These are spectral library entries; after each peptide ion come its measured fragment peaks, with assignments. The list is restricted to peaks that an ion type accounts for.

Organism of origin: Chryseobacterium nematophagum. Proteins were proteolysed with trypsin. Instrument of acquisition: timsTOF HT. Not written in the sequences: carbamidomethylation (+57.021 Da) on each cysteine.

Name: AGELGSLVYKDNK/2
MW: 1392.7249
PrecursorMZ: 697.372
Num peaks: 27
258.108 79 b(3)
258.146 131 int(LGS)
261.161 45 y(2)
343.199 93 a(4)
357.212 70 int(GSLV)
371.195 61 b(4)
371.227 70 int(LGSL)
487.254 146 y(4)-NH3
503.271 309 y(9)-H2O++
506.266 39 int(VYKD)
515.253 75 b(6)
600.341 93 a(7)
610.323 47 b(7)-H2O
628.332 85 b(7)
650.317 64 y(5)-NH3
667.341 450 y(5)
766.408 310 y(6)
879.498 94 y(7)
890.469 31 b(9)
948.505 53 y(8)-H2O
966.533 125 y(8)
1005.547 165 y(9)-H2O
1023.544 341 y(9)
1133.580 102 b(11)
1136.635 34 y(10)
1247.636 52 b(12)
1393.737 999 precursor
How sure: 0.99

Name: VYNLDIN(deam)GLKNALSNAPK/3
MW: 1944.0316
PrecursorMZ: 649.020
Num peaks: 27
235.145 28 a(2)
244.165 30 y(2)
263.141 36 b(2)
278.113 19 int(YN)
315.204 16 y(3)
343.163 31 int(NLD)
377.182 55 b(3)
391.198 11 int(YNL)
456.246 24 int(NLDI)
506.228 26 int(YNLD)
516.279 70 y(5)
629.359 38 y(6)
700.401 46 y(7)
719.389 41 y(14)-H2O++
814.448 71 y(8)
832.952 33 y(16)-H2O++
942.536 49 y(9)
1112.648 77 y(11)
1210.647 64 y(12)-NH3
1227.672 211 y(12)
1340.756 248 y(13)
1437.768 52 y(14)-H2O
1455.784 420 y(14)
1568.866 370 y(15)
1665.882 144 y(16)-NH3
1682.911 999 y(16)
1845.977 385 y(17)
How sure: 0.99

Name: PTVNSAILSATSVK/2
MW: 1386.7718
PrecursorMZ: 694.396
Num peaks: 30
280.167 10 b(3)-H2O
333.212 25 y(3)
384.225 11 a(4)
386.206 11 int(NSAI)
412.221 23 b(4)
481.243 28 b(5)-H2O
482.223 16 b(5)-NH3
499.260 15 b(5)
505.300 25 y(5)
552.280 78 b(6)-H2O
553.256 35 b(6)-NH3
570.286 48 b(6)
592.333 80 y(6)
665.366 19 b(7)-H2O
666.342 27 b(7)-NH3
683.365 49 b(7)
685.388 52 precursor-H2O++
705.415 106 y(7)
796.452 30 b(8)
818.499 153 y(8)
865.479 23 b(9)-H2O
889.534 36 y(9)
936.502 15 b(10)-H2O
976.568 136 y(10)
1072.606 22 y(11)-H2O
1090.613 138 y(11)
1124.598 28 b(12)-H2O
1189.684 41 y(12)
1290.725 34 y(13)
1387.784 999 precursor
How sure: 0.99

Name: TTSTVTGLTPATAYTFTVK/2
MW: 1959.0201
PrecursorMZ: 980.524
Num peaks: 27
371.194 11 int(TPAT)
373.171 35 b(4)-H2O
391.183 18 b(4)
462.254 17 a(5)
472.243 60 b(5)-H2O
490.252 48 b(5)
573.287 38 b(6)-H2O
591.299 31 b(6)
595.341 18 y(5)
630.309 28 b(7)-H2O
648.319 15 b(7)
733.408 23 a(8)
743.391 58 b(8)-H2O
758.409 16 y(6)
761.405 60 b(8)
829.446 15 y(7)
844.442 83 b(9)-H2O
862.452 73 b(9)
930.498 18 y(8)
1098.584 296 y(10)
1199.630 126 y(11)
1312.712 31 y(12)
1369.737 57 y(13)
1470.785 73 y(14)
1569.853 14 y(15)
1757.933 13 y(17)
1960.038 999 precursor
How sure: 0.99

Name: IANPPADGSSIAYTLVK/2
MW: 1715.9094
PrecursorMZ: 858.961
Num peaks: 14
299.174 10 b(3)
460.316 15 y(4)
623.375 12 y(5)
679.332 13 b(7)
694.404 22 y(6)
758.387 33 y(15)-NH3++
850.457 12 precursor-NH3++
1038.588 25 y(10)
1224.654 15 y(12)
1321.698 60 y(13)
1400.746 16 y(14)-H2O
1418.756 999 y(14)
1532.795 157 y(15)
1603.840 26 y(16)
How sure: 0.99